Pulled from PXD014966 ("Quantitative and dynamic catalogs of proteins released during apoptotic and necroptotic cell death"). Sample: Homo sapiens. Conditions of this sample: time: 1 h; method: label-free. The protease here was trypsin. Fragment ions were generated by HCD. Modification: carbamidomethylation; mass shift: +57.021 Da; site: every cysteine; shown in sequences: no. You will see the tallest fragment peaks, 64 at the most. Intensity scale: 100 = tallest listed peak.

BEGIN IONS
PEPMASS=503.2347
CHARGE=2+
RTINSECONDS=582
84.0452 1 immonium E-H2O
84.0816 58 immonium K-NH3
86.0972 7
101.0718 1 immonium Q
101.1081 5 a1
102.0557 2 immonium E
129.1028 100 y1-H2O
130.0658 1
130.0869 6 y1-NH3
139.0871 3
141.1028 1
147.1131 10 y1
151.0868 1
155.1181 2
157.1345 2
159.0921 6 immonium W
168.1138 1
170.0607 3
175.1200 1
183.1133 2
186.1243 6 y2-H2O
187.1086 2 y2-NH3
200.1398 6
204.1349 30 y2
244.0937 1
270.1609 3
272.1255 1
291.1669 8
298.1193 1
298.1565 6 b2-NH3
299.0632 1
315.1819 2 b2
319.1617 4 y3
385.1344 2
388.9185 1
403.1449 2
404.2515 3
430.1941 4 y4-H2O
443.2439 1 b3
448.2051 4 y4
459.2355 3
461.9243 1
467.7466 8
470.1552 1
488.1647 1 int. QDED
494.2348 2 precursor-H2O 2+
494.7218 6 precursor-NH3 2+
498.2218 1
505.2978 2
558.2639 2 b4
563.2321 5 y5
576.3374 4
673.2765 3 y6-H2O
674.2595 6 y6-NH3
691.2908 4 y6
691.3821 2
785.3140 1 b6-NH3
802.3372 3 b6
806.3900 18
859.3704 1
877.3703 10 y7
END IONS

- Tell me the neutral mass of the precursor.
  The m/z less the proton mass (1.00728), all multiplied by 2, is 1004.455 Da.

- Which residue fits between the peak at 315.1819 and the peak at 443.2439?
  The observed gap, 128.0620, agrees with the residue mass of glutamine (Q), 128.0586.

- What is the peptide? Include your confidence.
  - KWQDEDGK 99%

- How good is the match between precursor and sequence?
  That is an error of -1.5 ppm, since the calculated m/z is 503.2354.

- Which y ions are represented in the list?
  y1, y2, y3, y4, y5, y6 and y7.

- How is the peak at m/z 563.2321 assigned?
  The signal at m/z 563.2321 corresponds to y5, namely the last 5 residues (DEDGK), charge 1+.

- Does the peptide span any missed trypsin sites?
  1 skipped, after K1.